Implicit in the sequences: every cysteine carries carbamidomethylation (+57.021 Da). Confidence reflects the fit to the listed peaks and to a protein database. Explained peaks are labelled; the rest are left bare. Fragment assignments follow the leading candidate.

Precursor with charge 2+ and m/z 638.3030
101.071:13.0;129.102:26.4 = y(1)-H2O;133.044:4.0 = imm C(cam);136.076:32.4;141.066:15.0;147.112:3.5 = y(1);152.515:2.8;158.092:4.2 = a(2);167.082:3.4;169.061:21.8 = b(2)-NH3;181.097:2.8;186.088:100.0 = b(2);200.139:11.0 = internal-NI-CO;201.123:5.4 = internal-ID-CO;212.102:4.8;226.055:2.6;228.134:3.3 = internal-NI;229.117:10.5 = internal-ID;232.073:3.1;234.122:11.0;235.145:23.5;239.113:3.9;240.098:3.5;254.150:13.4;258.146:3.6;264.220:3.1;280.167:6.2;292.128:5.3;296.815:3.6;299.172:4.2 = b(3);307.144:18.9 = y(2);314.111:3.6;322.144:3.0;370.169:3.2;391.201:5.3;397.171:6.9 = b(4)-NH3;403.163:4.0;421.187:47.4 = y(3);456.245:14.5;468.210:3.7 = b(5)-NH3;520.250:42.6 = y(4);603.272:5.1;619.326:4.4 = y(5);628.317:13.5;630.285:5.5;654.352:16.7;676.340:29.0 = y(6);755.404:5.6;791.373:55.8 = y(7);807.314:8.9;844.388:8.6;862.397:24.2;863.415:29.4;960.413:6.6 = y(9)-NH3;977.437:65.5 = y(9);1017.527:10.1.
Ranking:
1. ANIDAN[Deamidated]GVVNCK	very strong
Modified residues: deamidation on N6
Matched intensity: 60%
Backbone bonds with an ion: 9 of 11
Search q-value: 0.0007
Neutral mass: 1274.591 Da
Order not fixed by the main ion series: A1-N2, D4-A5

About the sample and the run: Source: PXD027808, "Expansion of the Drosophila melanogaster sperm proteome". Material from Drosophila melanogaster was analysed. Sample details: strain: w1118; material: sperm from seminal vesicles; time: 7 days old; medium: cornmeal medium. For digestion, trypsin was used. Note that the instrument was Q Exactive.